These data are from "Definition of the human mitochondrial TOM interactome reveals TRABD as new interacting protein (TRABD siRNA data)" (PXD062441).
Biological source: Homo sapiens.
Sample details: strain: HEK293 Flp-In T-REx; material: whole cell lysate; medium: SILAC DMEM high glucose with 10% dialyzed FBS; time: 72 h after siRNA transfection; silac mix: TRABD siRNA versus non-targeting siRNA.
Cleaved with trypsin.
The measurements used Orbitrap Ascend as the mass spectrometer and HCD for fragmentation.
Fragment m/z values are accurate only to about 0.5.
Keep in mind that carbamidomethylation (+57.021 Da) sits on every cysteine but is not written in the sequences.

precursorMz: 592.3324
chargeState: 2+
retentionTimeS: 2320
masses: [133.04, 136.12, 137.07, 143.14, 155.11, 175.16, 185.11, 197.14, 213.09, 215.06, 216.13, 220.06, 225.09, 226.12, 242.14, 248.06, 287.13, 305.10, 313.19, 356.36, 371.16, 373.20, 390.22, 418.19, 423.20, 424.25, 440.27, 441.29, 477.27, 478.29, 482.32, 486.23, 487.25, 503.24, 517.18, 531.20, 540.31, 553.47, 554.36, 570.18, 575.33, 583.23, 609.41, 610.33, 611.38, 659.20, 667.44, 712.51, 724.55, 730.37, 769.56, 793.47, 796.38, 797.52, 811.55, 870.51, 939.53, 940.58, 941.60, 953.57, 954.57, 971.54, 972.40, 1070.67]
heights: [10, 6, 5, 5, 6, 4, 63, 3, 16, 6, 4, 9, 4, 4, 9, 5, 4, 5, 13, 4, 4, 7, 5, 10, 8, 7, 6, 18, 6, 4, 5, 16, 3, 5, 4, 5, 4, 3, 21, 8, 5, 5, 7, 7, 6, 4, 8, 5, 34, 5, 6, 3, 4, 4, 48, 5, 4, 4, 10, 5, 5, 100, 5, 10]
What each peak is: 155.11 y1 +K[Label:13C(6)15N(2)], 242.14 y2 +S, 313.19 y3 +A, 441.29 y4 +Q, 554.36 y5 +L, 667.44 y6 +L, 724.55 y7 +G, 811.55 y8 +S, 971.54 y9 +C, 486.23 y9++, 1070.67 y10 +V, 213.09 b2 +LV, 373.20 b3 +C, 517.18 b5 +SG, 225.09 y2-NH3, 423.20 y4-H2O, 793.47 y8-H2O, 953.57 y9-H2O, 954.57 y9-NH3, 185.11 a2, 972.40 y9 13C
Rank 1: LVCSGLLQASK[Label:13C(6)15N(2)] 99%
Modifications: a heavy SILAC label on K11
Theoretical neutral mass: 1182.6522 Da
Bond coverage: 10 of 10
From protein: Prenylcysteine oxidase 1 (PCYOX1, Q9UHG3)
Measured neutral mass: 1182.650 Da